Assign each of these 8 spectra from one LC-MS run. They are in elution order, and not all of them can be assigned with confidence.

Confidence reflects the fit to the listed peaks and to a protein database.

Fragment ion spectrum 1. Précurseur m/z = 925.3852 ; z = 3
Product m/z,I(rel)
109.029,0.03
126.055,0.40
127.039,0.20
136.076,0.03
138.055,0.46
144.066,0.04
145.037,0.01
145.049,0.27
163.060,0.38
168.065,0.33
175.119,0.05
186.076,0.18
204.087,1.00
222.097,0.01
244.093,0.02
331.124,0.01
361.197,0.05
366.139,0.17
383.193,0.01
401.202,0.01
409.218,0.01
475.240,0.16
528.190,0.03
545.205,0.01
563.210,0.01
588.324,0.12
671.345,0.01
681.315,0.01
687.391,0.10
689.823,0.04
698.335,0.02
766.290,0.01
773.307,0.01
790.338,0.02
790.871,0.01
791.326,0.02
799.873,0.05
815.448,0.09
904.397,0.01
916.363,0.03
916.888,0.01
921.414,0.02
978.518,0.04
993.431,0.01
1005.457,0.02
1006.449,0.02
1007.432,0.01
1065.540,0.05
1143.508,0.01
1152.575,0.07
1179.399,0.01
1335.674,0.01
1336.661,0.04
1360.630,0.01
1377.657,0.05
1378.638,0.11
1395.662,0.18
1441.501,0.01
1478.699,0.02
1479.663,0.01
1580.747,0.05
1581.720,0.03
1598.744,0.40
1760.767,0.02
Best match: EN[Glycan:HexNAc2Hex6]SSYQVINWR - good, 90%
Precursor mass error: +0.1 ppm | Measured neutral mass: 2773.134 Da
Explained peaks:
HexNAc oxonium	204.09
HexNAc fragment oxonium	138.06
Y1+	1598.74
HexNAc-2H2O oxonium	168.07
Y0+	1395.66
HexNAc-H2O oxonium	186.08
HexHexNAc oxonium	366.14
y3+	475.24
y4+	588.32
y5+	687.39
y6+	815.45
y9+	1152.58
y2+	361.20
y8+	1065.54
y1+	175.12
Y1++	799.87
y7+	978.52
HexNAc fragment oxonium	144.07
Hex2HexNAc oxonium	528.19
imm. Y	136.08
Y0++	698.34
b7-NH3+	791.33
b7-H2O+	790.34
b2+	244.09
b5-H2O+	563.21
b8-NH3+	904.40
b3+	331.12

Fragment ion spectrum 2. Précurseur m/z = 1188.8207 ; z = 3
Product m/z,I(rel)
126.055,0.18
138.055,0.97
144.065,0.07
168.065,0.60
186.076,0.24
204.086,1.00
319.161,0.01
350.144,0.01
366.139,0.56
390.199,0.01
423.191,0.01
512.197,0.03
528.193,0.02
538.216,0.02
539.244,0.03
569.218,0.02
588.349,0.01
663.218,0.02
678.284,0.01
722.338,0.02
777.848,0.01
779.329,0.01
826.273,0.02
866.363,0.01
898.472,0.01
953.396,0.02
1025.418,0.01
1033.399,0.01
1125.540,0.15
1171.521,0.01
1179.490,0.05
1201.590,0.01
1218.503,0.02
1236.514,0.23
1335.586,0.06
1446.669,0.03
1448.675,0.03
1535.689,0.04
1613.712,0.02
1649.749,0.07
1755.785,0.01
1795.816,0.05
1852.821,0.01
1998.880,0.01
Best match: NMSSEFYATQLR, glycosylated (about 2118 Da of glycan, composition uncertain) - good, 90%
Measured neutral mass: 3563.440 Da
Explained peaks:
HexNAc oxonium	204.09
HexNAc fragment oxonium	138.06
HexNAc-2H2O oxonium	168.07
HexHexNAc oxonium	366.14
HexNAc-H2O oxonium	186.08
Y1+	1649.75
HexNAc fragment oxonium	144.07
Y1+Fuc+	1795.82
HexHexNAcFuc oxonium	512.20
Y0+	1446.67
Hex2HexNAc oxonium	528.19
Y2+	1852.82
y7+	898.47
y10+	1201.59
Y2+Fuc+	1998.88
y5+	588.35

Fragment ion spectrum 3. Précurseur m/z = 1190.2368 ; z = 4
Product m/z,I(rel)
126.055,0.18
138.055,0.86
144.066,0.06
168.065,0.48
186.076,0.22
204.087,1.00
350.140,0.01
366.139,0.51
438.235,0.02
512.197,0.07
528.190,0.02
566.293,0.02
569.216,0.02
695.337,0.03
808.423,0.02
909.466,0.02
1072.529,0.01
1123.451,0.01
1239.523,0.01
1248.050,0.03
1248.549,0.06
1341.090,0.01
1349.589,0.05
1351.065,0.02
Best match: YGMQNSGNEAAWNYTLEQYQK, glycosylated (about 2263 Da of glycan, composition uncertain) - good, 90%
Measured neutral mass: 4756.918 Da
Explained peaks:
HexNAc oxonium	204.09
HexNAc fragment oxonium	138.06
HexHexNAc oxonium	366.14
HexNAc-2H2O oxonium	168.07
HexNAc-H2O oxonium	186.08
HexHexNAcFuc oxonium	512.20
HexNAc fragment oxonium	144.07
Y0++ isotope	1248.55
Y1++	1349.59
Y0++	1248.05
y5+	695.34
y7+	909.47
y4+	566.29
y6+	808.42
y3+	438.24
Hex2HexNAc oxonium	528.19
y8+	1072.53
b11+	1123.45

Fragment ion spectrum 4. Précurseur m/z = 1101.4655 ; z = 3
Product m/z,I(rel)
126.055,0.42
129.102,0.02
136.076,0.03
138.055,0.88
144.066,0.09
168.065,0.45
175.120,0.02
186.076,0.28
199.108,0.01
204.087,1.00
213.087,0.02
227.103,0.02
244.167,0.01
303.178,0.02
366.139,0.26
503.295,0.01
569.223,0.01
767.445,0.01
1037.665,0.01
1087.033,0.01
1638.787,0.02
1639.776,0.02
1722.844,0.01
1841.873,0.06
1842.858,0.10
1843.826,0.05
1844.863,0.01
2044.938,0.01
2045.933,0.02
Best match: GAGYFMFFN[Glycan:HexNAc5Hex4]TSLGAR - good, 90%
Precursor mass error: +0.1 ppm | Measured neutral mass: 3301.375 Da
Explained peaks:
HexNAc oxonium	204.09
HexNAc fragment oxonium	138.06
HexNAc-2H2O oxonium	168.07
HexNAc-H2O oxonium	186.08
HexHexNAc oxonium	366.14
HexNAc fragment oxonium	144.07
Y1+	1841.87
imm. Y	136.08
y1+	175.12
Y2+ isotope	2045.93
Y0+	1638.79
y3+	303.18
y5+	503.30
Y2+	2044.94

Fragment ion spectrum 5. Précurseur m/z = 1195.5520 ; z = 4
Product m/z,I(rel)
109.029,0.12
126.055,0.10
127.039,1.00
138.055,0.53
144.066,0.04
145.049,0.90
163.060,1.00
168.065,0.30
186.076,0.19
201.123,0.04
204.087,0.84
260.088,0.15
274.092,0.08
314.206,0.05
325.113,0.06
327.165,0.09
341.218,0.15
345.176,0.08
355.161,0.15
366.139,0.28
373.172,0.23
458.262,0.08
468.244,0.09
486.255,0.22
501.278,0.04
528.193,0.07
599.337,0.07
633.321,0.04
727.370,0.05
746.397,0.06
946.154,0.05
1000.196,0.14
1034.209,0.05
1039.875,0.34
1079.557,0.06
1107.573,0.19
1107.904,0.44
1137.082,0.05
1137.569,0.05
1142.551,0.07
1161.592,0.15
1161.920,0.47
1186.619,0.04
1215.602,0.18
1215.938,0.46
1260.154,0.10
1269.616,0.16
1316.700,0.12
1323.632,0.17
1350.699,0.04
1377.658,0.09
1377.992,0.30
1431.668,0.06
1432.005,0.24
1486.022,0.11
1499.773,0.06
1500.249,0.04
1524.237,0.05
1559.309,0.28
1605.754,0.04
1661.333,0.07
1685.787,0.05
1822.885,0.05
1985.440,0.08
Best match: GDSLIIFVDFKDLTHLN[Glycan:HexNAc2Hex9]RTEVPASAR - good, 90%
Precursor mass error: +2.1 ppm | Measured neutral mass: 4778.179 Da
Explained peaks:
HexNAc oxonium	204.09
HexNAc fragment oxonium	138.06
Y3+++ isotope	1161.92
Y4+++ isotope	1215.94
Y1+++	1039.88
HexNAc-2H2O oxonium	168.07
HexHexNAc oxonium	366.14
Y1++	1559.31
b4+	373.17
b5+	486.26
HexNAc-H2O oxonium	186.08
b10+	1107.57
Y4+++	1215.60
Y5+++	1269.62
b4-H2O+	355.16
b3+	260.09
Y3+++	1161.59
int(PASA)	327.17
b5-H2O+	468.24
a5+	458.26
a4+	345.18
Hex2HexNAc oxonium	528.19
b6+	599.34
int(SLI)	314.21
b12+	1350.70
HexNAc fragment oxonium	144.07
y5+	501.28

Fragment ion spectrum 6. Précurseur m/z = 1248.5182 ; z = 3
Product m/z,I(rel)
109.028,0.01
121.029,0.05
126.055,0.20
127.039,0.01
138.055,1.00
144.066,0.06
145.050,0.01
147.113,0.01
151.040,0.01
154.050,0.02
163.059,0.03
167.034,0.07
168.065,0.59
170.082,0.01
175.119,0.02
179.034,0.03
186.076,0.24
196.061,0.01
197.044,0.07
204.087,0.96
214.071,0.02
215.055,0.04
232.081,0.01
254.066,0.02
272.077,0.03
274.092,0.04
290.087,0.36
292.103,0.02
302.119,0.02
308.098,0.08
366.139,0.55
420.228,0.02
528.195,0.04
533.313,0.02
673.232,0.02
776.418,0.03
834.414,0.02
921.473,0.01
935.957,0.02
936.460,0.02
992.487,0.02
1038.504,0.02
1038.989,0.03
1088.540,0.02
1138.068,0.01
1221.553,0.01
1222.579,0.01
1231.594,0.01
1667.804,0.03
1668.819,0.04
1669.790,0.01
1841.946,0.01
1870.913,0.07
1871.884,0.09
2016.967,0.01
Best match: FSLVNDSEGWLC[Carbamidomethyl]IK, glycosylated (about 2076 Da of glycan, composition uncertain) - good, 90%
Measured neutral mass: 3742.533 Da
Explained peaks:
HexNAc fragment oxonium	138.06
HexNAc oxonium	204.09
HexNAc-2H2O oxonium	168.07
HexHexNAc oxonium	366.14
HexNAc-H2O oxonium	186.08
HexNAc fragment oxonium	144.07
NeuAc-H2O oxonium	274.09
Hex2HexNAc oxonium	528.20
Y0+ isotope	1668.82
Y0+	1667.80
y6+	776.42
Y1++ isotope	936.46
y4+	533.31
y3+	420.23
Y0++	834.41
y8+	992.49
NeuAc oxonium	292.10
Y1++	935.96
y1+	147.11
y10+	1221.55

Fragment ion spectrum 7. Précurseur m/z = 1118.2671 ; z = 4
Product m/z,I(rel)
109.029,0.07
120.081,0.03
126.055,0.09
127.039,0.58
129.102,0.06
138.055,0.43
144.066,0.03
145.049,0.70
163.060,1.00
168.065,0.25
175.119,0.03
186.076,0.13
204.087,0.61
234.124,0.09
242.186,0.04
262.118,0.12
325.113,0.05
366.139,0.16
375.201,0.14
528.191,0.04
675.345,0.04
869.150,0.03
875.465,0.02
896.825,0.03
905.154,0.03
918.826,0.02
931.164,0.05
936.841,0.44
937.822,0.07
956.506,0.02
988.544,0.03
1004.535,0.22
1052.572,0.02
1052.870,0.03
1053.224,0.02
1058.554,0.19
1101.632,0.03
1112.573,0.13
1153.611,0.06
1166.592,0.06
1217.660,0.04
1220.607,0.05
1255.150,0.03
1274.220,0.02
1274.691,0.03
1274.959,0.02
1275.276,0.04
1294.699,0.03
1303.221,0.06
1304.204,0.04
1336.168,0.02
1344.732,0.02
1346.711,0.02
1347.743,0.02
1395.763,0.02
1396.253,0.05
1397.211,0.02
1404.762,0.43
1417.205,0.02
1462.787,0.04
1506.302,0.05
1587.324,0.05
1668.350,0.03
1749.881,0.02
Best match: NFLKGDSLIIFVDFKDLTHLN[Glycan:HexNAc2Hex9]R - good, 90%
Precursor mass error: -0.3 ppm | Measured neutral mass: 4469.039 Da
Explained peaks:
HexNAc oxonium	204.09
Y1+++	936.84
Y1++	1404.76
HexNAc fragment oxonium	138.06
HexNAc-2H2O oxonium	168.07
Y2+++	1004.54
Y3+++	1058.55
HexHexNAc oxonium	366.14
b3+	375.20
Y4+++	1112.57
HexNAc-H2O oxonium	186.08
b2+	262.12
a2+	234.12
Y0++	1303.22
Y5+++	1166.59
Y2++	1506.30
Y3++	1587.32
Hex2HexNAc oxonium	528.19
int(LK)	242.19
b13+	1462.79
b6+	675.35
b10+	1101.63
y1+	175.12
Y0+++	869.15
b9+	988.54
imm. F	120.08
Y4++	1668.35
HexNAc fragment oxonium	144.07
b8+	875.47

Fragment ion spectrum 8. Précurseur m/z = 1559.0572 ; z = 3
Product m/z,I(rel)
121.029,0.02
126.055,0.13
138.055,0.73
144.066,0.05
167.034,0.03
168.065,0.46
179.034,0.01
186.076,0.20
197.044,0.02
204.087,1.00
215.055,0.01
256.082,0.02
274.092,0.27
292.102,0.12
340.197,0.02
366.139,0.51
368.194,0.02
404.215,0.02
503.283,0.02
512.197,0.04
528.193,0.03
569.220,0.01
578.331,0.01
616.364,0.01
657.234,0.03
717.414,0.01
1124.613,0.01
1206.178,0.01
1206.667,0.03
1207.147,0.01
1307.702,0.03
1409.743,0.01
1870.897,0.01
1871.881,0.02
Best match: none found
Measured neutral mass: 4674.150 Da

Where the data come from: The sample analysed here came from Mus musculus. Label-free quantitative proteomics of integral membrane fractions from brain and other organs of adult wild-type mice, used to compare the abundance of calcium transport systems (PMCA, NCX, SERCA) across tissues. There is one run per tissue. Recorded for this sample: genotype: wild type; material: kidney; extract: integral membrane fraction (carbonate-extracted); time: adult. Digestion: trypsin.